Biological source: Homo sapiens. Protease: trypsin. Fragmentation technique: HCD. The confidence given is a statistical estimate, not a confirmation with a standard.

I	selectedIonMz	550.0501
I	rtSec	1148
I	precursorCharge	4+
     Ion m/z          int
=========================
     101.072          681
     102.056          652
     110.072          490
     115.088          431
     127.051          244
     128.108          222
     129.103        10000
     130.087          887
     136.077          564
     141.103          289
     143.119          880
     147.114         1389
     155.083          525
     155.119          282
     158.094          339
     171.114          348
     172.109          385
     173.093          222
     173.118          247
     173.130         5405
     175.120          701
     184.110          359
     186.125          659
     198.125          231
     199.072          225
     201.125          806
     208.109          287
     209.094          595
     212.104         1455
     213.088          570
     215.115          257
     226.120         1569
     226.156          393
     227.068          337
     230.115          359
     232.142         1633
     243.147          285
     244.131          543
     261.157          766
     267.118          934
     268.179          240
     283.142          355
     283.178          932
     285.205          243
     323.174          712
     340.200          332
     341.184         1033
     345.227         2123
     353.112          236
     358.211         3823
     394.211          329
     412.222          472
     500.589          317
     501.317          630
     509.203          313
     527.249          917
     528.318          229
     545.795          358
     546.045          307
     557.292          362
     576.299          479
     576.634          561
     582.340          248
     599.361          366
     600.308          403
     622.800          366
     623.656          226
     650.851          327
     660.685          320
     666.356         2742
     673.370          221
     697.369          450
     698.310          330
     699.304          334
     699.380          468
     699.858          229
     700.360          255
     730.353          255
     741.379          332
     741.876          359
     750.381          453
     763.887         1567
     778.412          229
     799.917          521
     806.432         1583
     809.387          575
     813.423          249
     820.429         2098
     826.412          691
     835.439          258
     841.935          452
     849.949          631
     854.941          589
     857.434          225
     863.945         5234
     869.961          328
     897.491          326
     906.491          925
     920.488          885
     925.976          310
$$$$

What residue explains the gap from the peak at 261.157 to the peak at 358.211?
Here the gap is 97.054, a match for proline (P) with its residue mass of 97.053.

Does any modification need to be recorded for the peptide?
No, nothing to report.

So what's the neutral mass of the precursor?
The m/z less the proton mass (1.00728), all multiplied by 4, is 2196.171 Da.

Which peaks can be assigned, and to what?
| m/z | ion |
|---|---|
| 147.114 | y1 |
| 261.157 | y2 |
| 358.211 | y3 |
| 528.318 | y5 |
| 599.361 | y6 |
| 650.851 | y12(2+) |
| 623.656 | y17(3+) |
| 666.356 | y18(3+) |
| 699.380 | y19(3+) |
| 201.125 | b2 |
| 897.491 | b8 |
| 699.858 | b12(2+) |
| 750.381 | b13(2+) |
| 500.589 | b13(3+) |
| 799.917 | b14(2+) |
| 835.439 | b15(2+) |
| 557.292 | b15(3+) |
| 863.945 | b16(2+) |
| 576.299 | b16(3+) |
| 920.488 | b17(2+) |
| 129.103 | y1-H2O |
| 130.087 | y1-NH3 |
| 243.147 | y2-H2O |
| 244.131 | y2-NH3 |
| 340.200 | y3-H2O |
| 341.184 | y3-NH3 |
| 763.887 | y14-H2O(2+) |
| 925.976 | y17-H2O(2+) |
| 283.178 | b5-NH3(2+) |
| 741.379 | b13-H2O(2+) |
| 854.941 | b16-H2O(2+) |
| 173.130 | a2 |
| 545.795 | parent-NH3(4+) |
| 143.119 | int. VA-CO |
| 171.114 | int. VA |
| 184.110 | int. PN-CO |
| 212.104 | int. PN |
| 285.205 | int. KR |
| 102.056 | immonium E |
| 546.045 | parent-NH3(4+) iso1 |
| 576.634 | b16(3+) iso1 |
| 700.360 | b12(2+) iso1 |
| 741.876 | b13-H2O(2+) iso1 |

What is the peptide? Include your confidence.
TVKRPAEDTDRETVAGIPNK
Posterior probability: 99%

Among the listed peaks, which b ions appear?
b2, b8, b12, b13, b14, b15, b16 and b17.

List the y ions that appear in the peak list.
y1, y2, y3, y5, y6, y12, y17, y18 and y19.

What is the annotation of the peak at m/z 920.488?
The peak at m/z 920.488 comes from b17(2+), that is, the first 17 residues (TVKRPAEDTDRETVAGI), charge 2+.